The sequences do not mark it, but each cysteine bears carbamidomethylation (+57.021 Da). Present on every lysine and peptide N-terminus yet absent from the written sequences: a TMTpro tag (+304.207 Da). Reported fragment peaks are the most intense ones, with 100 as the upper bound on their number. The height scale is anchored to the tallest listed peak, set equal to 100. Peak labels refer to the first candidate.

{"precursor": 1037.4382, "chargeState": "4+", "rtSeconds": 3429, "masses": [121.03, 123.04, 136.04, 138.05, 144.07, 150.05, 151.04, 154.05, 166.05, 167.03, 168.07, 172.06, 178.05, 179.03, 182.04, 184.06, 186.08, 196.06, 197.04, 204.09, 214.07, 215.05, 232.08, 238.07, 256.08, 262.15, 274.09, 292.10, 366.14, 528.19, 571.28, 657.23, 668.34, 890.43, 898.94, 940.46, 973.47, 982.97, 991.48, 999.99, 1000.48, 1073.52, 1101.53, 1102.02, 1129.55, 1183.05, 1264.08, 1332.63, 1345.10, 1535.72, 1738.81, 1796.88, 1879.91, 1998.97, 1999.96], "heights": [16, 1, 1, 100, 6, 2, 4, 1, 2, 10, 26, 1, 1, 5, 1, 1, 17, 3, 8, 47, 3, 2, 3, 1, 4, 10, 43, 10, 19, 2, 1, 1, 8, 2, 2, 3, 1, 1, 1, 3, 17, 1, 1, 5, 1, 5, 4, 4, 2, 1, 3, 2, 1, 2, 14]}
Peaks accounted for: no assignments
ID: no reliable match

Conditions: The sample was taken from Homo sapiens. Glycoproteomic profiling of human aortic valve leaflets to study extracellular matrix and proteoglycan (hyalectan) remodeling in calcific aortic valve disease. Control valves from transplant donors were compared with noncalcified and calcified regions of diseased valves, multiplexed by TMTpro labelling with a pooled reference channel. Sample conditions: material: aortic valve leaflet; extract: guanidine HCl extract, glycopeptide enriched (HILIC-Z); multiplexed groups: control valve, noncalcified and calcified regions of diseased valve, pooled reference. The digest was prepared with trypsin. Setup: Orbitrap Ascend, HCD.